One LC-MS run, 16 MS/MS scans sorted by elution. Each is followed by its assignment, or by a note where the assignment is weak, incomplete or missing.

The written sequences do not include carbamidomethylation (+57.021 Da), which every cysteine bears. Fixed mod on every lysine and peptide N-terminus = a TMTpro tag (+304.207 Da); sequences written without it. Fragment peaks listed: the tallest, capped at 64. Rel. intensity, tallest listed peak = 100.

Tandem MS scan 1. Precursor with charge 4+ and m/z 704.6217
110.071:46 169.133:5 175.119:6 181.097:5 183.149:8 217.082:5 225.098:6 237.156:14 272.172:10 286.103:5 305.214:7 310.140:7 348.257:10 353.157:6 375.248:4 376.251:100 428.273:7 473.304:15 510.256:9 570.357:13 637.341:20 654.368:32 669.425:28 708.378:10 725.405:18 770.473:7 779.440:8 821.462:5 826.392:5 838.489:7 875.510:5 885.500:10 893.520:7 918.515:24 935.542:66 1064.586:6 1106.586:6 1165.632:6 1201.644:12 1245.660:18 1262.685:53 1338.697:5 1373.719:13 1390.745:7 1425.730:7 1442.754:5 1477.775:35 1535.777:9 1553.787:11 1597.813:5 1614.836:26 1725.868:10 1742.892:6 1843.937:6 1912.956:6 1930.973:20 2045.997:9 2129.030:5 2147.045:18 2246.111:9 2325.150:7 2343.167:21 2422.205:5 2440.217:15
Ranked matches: no confident match

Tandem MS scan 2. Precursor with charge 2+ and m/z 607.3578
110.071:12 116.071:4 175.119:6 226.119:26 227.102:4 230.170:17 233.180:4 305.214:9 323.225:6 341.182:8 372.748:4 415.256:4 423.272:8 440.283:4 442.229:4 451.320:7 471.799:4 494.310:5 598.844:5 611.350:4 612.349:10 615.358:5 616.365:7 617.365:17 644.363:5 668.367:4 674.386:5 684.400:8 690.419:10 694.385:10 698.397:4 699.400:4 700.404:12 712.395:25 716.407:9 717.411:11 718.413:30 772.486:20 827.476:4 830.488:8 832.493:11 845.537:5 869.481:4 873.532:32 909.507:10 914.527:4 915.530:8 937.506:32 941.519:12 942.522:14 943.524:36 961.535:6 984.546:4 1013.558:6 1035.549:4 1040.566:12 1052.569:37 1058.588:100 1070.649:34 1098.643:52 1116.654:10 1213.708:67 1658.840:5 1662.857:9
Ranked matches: not identified

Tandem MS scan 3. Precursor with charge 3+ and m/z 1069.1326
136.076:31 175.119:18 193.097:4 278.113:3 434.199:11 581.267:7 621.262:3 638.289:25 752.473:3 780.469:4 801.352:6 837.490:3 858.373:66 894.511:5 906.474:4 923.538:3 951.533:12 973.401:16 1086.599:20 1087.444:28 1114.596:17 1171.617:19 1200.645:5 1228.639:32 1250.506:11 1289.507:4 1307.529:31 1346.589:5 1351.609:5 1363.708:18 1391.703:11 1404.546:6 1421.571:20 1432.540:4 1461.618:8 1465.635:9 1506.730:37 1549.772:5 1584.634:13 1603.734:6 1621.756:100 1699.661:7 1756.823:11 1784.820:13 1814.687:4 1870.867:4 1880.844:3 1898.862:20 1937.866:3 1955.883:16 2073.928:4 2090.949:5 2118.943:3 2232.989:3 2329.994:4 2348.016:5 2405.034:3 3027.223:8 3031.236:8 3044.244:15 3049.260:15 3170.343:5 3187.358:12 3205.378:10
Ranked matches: no peptide assigned

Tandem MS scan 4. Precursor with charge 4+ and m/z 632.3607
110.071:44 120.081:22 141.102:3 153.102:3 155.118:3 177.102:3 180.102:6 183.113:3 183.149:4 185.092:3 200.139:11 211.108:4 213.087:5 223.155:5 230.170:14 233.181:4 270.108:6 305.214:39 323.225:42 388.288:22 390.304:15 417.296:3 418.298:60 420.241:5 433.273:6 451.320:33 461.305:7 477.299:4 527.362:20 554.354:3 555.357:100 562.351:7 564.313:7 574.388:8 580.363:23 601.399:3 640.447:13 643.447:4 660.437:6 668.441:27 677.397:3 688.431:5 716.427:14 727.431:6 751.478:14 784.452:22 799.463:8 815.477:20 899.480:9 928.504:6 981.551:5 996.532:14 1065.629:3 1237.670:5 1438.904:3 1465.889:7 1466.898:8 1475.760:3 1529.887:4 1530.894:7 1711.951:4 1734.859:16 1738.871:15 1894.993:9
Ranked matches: no confident match

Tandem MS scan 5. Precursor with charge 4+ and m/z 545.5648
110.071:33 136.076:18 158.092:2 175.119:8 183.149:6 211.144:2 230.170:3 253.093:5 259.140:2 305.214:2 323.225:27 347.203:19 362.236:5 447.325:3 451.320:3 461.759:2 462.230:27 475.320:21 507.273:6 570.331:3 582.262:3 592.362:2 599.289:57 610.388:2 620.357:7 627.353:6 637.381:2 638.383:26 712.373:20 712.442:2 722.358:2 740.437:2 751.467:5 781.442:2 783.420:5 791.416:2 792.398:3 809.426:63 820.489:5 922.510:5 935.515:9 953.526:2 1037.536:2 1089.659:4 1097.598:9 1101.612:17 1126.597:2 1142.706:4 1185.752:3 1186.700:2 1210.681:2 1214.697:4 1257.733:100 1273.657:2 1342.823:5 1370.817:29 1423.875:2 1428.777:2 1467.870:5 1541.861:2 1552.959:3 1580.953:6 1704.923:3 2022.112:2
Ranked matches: unknown

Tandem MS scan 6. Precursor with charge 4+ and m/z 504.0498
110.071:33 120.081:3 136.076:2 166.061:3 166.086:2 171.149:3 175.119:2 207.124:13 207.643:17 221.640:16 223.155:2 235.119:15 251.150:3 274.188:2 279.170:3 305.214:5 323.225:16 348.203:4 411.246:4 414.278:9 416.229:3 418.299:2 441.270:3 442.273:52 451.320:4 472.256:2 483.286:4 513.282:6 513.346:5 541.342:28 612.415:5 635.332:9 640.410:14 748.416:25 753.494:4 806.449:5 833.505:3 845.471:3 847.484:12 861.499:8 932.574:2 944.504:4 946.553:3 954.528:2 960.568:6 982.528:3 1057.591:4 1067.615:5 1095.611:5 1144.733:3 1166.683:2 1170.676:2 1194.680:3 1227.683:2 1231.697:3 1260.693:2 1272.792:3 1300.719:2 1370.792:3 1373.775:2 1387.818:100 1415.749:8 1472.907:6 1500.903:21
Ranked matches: unidentified

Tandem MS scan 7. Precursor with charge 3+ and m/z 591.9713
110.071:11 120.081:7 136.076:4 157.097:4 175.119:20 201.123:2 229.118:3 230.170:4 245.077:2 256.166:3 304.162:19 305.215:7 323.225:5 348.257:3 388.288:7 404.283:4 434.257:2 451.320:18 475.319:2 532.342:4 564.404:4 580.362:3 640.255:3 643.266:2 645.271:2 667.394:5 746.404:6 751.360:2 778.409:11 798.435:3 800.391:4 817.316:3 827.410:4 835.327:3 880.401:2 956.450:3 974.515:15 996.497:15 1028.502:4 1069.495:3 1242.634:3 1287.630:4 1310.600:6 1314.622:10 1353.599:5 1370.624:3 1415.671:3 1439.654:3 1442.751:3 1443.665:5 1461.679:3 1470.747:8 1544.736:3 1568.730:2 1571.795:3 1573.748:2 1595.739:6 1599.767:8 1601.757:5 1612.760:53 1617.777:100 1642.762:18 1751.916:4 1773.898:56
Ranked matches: no reliable match

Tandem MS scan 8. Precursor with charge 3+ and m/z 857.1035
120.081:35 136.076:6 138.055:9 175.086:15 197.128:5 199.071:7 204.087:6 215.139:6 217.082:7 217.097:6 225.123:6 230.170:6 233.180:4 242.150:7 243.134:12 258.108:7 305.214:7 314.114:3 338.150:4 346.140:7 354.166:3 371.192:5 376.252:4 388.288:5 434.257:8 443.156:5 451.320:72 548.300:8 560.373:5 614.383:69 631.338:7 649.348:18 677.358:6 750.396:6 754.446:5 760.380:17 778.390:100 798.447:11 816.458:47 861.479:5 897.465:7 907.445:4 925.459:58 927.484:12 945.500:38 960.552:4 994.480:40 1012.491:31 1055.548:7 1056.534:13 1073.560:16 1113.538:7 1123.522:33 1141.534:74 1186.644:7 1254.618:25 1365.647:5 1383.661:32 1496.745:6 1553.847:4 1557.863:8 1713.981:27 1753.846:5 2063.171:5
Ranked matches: unidentified

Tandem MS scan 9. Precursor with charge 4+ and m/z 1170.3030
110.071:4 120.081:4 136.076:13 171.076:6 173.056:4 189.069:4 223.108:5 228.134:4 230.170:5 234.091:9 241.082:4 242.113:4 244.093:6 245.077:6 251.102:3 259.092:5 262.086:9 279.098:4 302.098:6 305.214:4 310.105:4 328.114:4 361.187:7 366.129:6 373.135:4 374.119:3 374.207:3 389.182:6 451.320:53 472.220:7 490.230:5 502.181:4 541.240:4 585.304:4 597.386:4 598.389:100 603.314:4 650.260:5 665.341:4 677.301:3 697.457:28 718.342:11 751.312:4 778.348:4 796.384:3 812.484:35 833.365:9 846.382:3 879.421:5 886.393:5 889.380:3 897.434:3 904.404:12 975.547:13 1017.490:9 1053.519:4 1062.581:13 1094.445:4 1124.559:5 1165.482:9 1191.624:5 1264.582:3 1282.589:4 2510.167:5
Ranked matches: none found

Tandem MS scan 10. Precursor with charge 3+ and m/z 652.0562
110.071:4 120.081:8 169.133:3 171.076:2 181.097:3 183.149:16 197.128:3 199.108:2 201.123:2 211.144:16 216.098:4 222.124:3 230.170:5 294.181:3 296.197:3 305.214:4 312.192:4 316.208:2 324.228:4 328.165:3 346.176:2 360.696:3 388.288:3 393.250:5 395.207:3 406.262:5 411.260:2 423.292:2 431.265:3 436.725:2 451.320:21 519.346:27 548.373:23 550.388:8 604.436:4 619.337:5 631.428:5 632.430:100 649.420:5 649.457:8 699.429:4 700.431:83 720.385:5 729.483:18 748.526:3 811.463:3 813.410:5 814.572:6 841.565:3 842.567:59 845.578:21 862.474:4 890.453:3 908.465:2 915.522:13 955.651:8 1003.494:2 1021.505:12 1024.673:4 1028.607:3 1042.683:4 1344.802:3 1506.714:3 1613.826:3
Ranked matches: unidentified

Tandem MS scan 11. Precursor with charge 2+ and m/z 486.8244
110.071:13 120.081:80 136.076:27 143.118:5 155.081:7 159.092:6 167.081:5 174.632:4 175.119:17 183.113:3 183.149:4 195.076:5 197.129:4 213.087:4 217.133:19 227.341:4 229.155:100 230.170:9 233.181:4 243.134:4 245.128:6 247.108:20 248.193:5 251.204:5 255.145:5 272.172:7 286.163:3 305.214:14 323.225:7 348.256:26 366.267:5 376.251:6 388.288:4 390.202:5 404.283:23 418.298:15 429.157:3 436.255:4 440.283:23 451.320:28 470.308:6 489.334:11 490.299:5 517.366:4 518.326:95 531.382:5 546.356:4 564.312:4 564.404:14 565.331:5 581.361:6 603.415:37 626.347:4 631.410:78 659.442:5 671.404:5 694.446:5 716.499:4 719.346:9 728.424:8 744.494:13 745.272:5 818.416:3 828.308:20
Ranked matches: no peptide assigned

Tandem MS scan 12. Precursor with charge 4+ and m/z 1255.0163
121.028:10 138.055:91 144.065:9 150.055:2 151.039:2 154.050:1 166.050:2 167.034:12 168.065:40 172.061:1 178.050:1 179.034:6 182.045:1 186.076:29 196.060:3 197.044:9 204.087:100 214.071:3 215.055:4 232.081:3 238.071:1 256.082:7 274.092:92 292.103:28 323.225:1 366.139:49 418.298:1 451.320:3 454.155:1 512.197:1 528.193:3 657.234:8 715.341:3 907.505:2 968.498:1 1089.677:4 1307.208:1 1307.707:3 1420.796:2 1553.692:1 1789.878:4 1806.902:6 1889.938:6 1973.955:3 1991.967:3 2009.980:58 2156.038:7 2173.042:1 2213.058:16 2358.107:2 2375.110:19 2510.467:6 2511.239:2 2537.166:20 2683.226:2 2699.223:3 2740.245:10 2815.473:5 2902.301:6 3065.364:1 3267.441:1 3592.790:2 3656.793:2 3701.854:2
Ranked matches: not identified

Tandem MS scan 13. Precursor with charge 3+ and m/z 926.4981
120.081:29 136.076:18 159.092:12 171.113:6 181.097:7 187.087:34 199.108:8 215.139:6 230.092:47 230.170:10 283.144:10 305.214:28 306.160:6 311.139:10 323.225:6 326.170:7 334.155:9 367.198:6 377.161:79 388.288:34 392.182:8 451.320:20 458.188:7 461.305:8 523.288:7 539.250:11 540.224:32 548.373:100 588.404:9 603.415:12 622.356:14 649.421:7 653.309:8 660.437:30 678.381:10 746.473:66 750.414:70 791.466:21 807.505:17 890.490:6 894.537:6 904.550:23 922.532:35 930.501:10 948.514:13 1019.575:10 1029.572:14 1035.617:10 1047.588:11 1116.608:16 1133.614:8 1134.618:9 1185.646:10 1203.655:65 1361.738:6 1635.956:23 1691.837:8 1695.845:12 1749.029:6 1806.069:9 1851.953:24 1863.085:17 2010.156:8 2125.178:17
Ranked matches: no peptide assigned

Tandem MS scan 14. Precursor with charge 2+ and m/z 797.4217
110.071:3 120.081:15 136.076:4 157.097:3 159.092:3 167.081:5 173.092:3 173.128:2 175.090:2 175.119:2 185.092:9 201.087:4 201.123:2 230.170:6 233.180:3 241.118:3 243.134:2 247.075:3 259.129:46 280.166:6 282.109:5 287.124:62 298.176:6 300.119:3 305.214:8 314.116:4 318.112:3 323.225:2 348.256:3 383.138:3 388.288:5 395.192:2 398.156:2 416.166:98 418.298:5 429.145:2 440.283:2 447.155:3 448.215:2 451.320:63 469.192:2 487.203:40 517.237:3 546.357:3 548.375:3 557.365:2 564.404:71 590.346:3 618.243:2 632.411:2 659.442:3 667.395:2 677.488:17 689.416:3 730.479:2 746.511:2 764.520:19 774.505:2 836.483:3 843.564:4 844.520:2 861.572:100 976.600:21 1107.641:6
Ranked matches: no peptide assigned

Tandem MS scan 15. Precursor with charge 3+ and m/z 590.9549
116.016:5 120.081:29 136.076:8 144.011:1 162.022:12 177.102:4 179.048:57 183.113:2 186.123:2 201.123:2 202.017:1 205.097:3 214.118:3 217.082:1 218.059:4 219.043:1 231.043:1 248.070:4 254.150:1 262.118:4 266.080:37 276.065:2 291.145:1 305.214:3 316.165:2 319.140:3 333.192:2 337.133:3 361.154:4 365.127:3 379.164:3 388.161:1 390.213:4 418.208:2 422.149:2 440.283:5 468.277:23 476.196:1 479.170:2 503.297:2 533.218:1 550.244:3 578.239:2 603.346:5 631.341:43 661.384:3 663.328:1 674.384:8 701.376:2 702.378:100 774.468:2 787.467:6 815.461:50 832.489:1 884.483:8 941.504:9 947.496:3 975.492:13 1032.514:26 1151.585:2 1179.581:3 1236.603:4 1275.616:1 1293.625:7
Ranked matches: none found

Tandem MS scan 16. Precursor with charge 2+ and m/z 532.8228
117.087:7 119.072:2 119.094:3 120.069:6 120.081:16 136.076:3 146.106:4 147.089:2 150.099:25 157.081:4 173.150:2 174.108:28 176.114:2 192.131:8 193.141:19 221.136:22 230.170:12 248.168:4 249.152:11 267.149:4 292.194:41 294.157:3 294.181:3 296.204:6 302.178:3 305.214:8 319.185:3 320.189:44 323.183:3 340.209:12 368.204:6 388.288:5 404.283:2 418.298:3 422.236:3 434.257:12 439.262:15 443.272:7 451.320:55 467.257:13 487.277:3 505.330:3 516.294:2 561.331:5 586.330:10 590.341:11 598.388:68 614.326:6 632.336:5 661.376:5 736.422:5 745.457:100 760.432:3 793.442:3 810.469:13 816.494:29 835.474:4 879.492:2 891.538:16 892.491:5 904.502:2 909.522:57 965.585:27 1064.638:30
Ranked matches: no reliable match

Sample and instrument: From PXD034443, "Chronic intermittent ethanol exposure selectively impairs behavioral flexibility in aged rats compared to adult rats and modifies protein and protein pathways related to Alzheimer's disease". Sample organism: Rattus norvegicus. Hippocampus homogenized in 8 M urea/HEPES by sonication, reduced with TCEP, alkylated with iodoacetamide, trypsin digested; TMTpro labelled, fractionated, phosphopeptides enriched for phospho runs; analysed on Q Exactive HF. Sample details: material: hippocampus; time: young adult (8 weeks old at start); tmt mix: ethanol gavage and water gavage rats; fraction: 15. Protease: trypsin. Data were collected on Q Exactive HF.